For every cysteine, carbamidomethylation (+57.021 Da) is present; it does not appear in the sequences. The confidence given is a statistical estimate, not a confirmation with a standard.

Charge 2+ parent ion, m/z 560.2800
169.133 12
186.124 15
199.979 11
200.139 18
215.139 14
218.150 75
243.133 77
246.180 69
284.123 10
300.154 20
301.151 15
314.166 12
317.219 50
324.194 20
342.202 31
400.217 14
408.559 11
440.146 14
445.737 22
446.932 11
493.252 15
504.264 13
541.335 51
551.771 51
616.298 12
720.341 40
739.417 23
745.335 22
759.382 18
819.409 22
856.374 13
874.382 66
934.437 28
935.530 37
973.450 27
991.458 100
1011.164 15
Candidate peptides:
  KGDVSEEEVK | near certain
Bonds covered: 8 of 9
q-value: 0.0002
Organism: Aquifex aeolicus
Residues the ladder does not order: S5-E6
Peak annotations: 186.12 b2, 246.18 y2, 284.12 b3-NH3, 301.15 b3, 400.22 b4, 504.26 y4, 551.77 precursor-NH3^2, 616.30 b6, 720.34 y6, 745.34 b7, 819.41 y7, 856.37 b8-H2O, 874.38 b8, 934.44 y8, 973.45 b9, 991.46 y9

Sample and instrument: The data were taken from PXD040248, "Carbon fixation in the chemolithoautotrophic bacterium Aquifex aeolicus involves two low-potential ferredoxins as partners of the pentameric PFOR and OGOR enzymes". The sample was obtained from Aquifex aeolicus. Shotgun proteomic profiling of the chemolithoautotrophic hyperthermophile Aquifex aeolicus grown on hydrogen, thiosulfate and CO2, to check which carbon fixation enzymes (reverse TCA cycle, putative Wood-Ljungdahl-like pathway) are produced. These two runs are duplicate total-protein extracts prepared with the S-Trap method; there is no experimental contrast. Conditions of this sample: strain: VF5; material: cells; medium: SME mineral medium with thiosulfate under H2/CO2; time: late exponential phase; extract: total protein extract (5% SDS), S-Trap digestion. The proteins underwent trypsin digestion. Instrument: Q Exactive; fragmentation: HCD.